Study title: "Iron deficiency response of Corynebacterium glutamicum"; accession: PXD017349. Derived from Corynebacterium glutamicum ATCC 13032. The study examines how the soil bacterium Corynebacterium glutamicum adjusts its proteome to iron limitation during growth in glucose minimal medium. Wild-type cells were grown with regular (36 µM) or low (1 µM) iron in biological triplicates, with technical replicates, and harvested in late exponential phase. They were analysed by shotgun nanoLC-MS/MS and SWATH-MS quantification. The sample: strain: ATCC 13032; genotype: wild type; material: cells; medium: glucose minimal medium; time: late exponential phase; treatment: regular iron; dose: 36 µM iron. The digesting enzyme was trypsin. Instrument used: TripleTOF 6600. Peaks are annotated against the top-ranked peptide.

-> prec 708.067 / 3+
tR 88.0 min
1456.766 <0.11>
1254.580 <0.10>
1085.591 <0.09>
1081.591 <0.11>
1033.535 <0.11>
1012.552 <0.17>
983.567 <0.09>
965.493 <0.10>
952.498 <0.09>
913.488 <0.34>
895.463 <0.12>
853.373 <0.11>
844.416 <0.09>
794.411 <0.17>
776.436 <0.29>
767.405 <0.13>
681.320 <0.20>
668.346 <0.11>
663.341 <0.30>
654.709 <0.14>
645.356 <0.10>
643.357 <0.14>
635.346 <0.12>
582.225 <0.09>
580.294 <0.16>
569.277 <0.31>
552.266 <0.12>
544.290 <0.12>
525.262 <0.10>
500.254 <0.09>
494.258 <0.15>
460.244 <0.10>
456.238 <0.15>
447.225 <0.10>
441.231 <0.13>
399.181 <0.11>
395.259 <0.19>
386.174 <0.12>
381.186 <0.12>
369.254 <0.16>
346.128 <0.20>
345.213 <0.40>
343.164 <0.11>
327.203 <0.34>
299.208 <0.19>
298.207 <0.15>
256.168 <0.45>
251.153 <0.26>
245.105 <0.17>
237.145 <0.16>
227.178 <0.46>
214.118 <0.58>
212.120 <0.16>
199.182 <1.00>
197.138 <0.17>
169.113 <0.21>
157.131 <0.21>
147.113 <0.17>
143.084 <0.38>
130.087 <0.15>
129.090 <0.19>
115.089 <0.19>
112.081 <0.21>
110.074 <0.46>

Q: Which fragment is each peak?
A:
mz,ion
110.074,imm H
130.087,y_1-NH3
147.113,y_1
199.182,a_2
214.118,internal AAA
227.178,b_2
256.168,internal LAA
298.207,b_3
327.203,y_3-H2O
345.213,y_3
369.254,b_4
663.341,y_6
776.436,y_7
895.463,y_8-H2O
913.488,y_8
1012.552,y_9
1456.766,y_13

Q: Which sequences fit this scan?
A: LLAAALLTDEVVHLGNFPTK
Assignment confidence: 0.99
Alternatives: none close

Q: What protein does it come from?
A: UDP-N-acetylglucosamine 1-carboxyvinyltransferase (Cgl0352, Q8NTF5), residues 27 to 46.

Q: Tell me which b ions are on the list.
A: b2, b3 and b4.

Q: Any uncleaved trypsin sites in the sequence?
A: Count: 0.